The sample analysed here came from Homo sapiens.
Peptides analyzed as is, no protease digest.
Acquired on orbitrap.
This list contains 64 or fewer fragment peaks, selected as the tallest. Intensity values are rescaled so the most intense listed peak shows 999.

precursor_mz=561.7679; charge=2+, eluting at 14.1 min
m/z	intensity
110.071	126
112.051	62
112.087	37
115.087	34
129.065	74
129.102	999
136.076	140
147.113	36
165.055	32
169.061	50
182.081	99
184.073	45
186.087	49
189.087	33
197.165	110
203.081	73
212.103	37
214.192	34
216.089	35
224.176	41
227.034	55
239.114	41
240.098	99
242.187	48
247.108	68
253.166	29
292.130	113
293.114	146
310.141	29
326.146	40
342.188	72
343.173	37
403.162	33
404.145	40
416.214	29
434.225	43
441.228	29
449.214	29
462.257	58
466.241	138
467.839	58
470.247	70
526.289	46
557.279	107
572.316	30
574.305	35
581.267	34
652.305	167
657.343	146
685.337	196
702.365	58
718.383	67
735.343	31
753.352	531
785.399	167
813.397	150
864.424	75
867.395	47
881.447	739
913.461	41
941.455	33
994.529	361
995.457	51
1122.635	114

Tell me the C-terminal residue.
Y, that is, tyrosine.

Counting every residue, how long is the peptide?
9 residues long.

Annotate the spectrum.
{"y1": 182.081, "y2": 310.141, "b2": 186.087, "b3": 342.188, "b4": 470.247, "b5": 557.279, "b6": 685.337, "b6++": 343.173, "b7": 813.397, "b8": 941.455, "y2-H2O": 292.130, "y2-NH3": 293.114, "b2-NH3": 169.061, "a6": 657.343, "a7": 785.399, "a8": 913.461, "immonium R-NH3": 112.087, "immonium Y": 136.076}

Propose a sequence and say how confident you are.
GQRQSQQQY
Posterior probability: 99%
Next best: nothing close
Probably mixed in: KIKTADRQY/2 at m/z 561.82, with b2 242.187, y3 466.241, y4 581.267, y5 652.305, y6 753.352, y7 881.447, y8 994.529